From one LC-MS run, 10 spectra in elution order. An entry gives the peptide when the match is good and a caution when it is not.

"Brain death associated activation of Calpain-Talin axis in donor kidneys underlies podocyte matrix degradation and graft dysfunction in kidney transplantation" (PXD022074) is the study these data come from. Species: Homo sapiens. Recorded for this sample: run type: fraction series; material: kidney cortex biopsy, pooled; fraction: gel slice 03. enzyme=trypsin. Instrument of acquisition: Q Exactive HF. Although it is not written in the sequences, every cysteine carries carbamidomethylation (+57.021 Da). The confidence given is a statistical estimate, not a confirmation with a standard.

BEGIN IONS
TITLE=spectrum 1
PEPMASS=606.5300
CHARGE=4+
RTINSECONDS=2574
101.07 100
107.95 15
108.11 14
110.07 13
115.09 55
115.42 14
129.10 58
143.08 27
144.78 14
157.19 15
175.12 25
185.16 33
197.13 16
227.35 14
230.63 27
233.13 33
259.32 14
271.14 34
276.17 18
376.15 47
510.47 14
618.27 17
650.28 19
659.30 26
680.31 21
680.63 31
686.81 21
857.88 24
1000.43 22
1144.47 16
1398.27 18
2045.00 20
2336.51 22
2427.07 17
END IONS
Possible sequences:
1. AAQLPYDVQHADIDYM[Oxidation]DERR as its M+1 isotope, toss-up, 55%
2. AAQLPYDVQ[Deamidated]HADIDYM[Oxidation]DERR, long shot, 20%
Either deamidation, or the instrument picked a heavier isotope.
Measured neutral mass: 2422.091 Da (M+1 peak)
Annotation (top candidate): imm(Q) 101.07, imm(H) 110.07, a2 115.09, b2 143.08, y1 175.12, y3++ 230.63, b3 271.14, internal PYD 376.15, y10++ 650.28, y16+++ 680.31, y16+++ 13C 680.63, y7 1000.43

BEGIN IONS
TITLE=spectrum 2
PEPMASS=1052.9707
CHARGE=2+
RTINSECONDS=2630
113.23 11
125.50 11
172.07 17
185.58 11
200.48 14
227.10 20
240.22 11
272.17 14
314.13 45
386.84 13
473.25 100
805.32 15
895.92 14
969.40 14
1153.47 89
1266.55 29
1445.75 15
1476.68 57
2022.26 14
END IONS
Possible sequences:
1. NGGSPESPIIGQYCGN[Deamidated]SNPR, very likely, 85%
PTMs: deamidation on N16 | Precursor error: -0.5 ppm | Protein: Cubilin (CUBN, O60494) | Protein positions: 2751-2770 | Measured neutral mass: 2103.927 Da
Annotation: b2 172.07, internal PE 227.10, y2 272.17, internal SPE 314.13, y4 473.25, y7 805.32, y10 1153.47, y11 1266.55, y13 1476.68

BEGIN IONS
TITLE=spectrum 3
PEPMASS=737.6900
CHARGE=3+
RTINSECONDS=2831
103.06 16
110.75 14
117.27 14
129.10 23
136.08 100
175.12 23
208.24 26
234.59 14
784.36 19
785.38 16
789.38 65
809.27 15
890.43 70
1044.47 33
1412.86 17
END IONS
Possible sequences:
1. M[Oxidation]TSHPTLPYYLTGAQDGSVR as its M+1 isotope, toss-up, 55%
2. MTSHP[Oxidation]TLPYYLTGAQDGSVR as its M+1 isotope, long shot, 30%
The peaks do not settle the modification site.
Protein: DmX-like protein 1 (DMXL1, Q9Y485) | Protein positions: 2750-2769 | Measured neutral mass: 2210.048 Da (M+1 peak)
Annotation (top candidate): imm(Y) 136.08, y1 175.12, b7 784.36, y8 789.38, y9 890.43, b9 1044.47

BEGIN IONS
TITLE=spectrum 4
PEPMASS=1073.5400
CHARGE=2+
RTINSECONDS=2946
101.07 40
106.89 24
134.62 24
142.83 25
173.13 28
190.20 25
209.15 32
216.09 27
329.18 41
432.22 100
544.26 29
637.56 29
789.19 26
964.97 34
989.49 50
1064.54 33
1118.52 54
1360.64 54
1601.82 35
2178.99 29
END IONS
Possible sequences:
1. SLQSQLQNKESEVLEGAER as its M+1 isotope, very likely, 85%
PTMs: none | Protein: Golgin subfamily B member 1 (GOLGB1, Q14789) | Protein positions: 835-853 | Measured neutral mass: 2145.065 Da (M+1 peak)
Annotation: imm(Q) 101.07, a2 173.13, b3 329.18, y4 432.22, b5 544.26, y9 989.49, precursor-NH3++ 1064.54, y10 1118.52, y12 1360.64, y14 1601.82

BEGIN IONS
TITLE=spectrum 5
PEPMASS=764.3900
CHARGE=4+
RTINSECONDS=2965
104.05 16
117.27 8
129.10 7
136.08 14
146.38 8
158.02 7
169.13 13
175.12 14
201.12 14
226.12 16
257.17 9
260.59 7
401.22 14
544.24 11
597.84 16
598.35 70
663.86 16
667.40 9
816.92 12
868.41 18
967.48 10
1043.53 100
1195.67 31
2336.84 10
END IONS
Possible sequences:
1. DKDGQPQVVPVAADQREVTVYNLEPER as its M+2 isotope, toss-up, 60%
Measured neutral mass: 3053.531 Da (M+2 peak)
Annotation: imm(Y) 136.08, y1 175.12, internal VT 201.12, b2-H2O 226.12, y3 401.22, b5 544.24, y13++ 816.92, b8 868.41, b9 967.48, y18++ 1043.53

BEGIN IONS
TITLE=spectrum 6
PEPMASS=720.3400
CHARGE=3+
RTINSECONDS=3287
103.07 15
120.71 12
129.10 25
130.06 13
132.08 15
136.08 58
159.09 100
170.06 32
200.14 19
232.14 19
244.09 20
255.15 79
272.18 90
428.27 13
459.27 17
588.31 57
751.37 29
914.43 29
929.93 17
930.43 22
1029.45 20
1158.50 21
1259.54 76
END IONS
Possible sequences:
1. WLDINEKTEDYYENLGR as its M+1 isotope, very likely, 90%
2. WLDIN[Deamidated]EKTEDYYENLGR, long shot, 5%
Either deamidation, or the instrument picked a heavier isotope.
PTMs: none | Protein: Nesprin-2 (SYNE2, Q8WXH0) | Protein positions: 1627-1643 | Measured neutral mass: 2157.998 Da (M+1 peak)
Annotation (top candidate): imm(Y) 136.08, imm(W) 159.09, y2 232.14, internal NE 244.09, a2 272.18, y4 459.27, y5 588.31, y6 751.37, y7 914.43, y15++ 929.93, y15++ 13C 930.43, y8 1029.45, y9 1158.50, y10 1259.54

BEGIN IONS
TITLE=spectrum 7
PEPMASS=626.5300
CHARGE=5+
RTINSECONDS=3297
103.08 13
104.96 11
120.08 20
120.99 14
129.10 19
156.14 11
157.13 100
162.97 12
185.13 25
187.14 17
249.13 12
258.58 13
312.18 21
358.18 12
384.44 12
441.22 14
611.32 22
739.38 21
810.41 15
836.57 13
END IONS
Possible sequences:
1. ALEFVQTESQKDLEITKENLAQAVEHR as its M+2 isotope, toss-up, 55%
Measured neutral mass: 3127.614 Da (M+2 peak)
Annotation: imm(F) 120.08, a2 157.13, b2 185.13, y2 312.18, y3 441.22, y5 611.32, y6 739.38, y7 810.41

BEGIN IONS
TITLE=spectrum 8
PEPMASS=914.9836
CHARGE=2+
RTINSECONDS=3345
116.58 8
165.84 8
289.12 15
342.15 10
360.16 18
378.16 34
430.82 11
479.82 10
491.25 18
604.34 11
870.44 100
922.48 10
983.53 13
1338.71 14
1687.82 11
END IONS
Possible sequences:
1. [Acetyl]-YTAILNQIPSHSSSIR, toss-up, 40%
Measured neutral mass: 1827.953 Da
Annotation: b2-H2O 289.12, b3-H2O 360.16, b3 378.16, b4 491.25, b5 604.34, y8 870.44, y9 983.53, y12 1338.71

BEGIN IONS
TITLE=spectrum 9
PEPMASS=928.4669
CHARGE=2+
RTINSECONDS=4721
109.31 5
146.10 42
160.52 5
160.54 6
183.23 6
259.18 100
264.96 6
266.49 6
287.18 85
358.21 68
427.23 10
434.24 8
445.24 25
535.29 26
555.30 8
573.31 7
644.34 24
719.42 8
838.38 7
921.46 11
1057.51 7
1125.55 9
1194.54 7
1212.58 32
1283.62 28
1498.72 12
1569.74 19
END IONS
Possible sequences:
1. [Delta:H(2)C(2)]-IFASQASGFSDALTGMVK, very likely, 90%
PTMs: an acetaldehyde adduct on the N-terminus | Precursor error: +0.4 ppm | Protein: Collagen alpha-1(XIV) chain (COL14A1, Q05707) | Protein positions: 899-916 | Measured neutral mass: 1854.919 Da
Annotation: a2 259.18, b2 287.18, b3 358.21, b4-H2O 427.23, y4 434.24, b4 445.24, y5 535.29, b5-H2O 555.30, b5 573.31, b6 644.34, y7 719.42, y9 921.46, y11 1125.55, y12 1212.58, y13 1283.62, y15 1498.72, y16 1569.74

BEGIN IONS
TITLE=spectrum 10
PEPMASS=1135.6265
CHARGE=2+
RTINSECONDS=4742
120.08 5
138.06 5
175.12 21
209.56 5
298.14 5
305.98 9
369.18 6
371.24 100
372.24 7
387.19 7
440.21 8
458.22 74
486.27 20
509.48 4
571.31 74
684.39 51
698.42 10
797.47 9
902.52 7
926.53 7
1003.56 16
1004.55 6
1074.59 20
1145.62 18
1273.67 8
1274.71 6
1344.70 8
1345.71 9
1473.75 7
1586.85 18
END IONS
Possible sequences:
1. [Acetyl]-ATTAALLLEAQAATGFLVDPVR, very likely, 90%
PTMs: acetylation on the N-terminus | Precursor error: +2.9 ppm | Protein: Plectin (PLEC, Q15149) | Protein positions: 3519-3540 | Measured neutral mass: 2269.238 Da
Annotation: imm(F) 120.08, y1 175.12, b3-H2O 298.14, b4-H2O 369.18, y3 371.24, b4 387.19, b5-H2O 440.21, b5 458.22, y4 486.27, b6 571.31, b7 684.39, y6 698.42, b8 797.47, b9 926.53, y9 1003.56, y10 1074.59, y11 1145.62, y12 1273.67, y13 1344.70, y13 13C 1345.71, y14 1473.75, y15 1586.85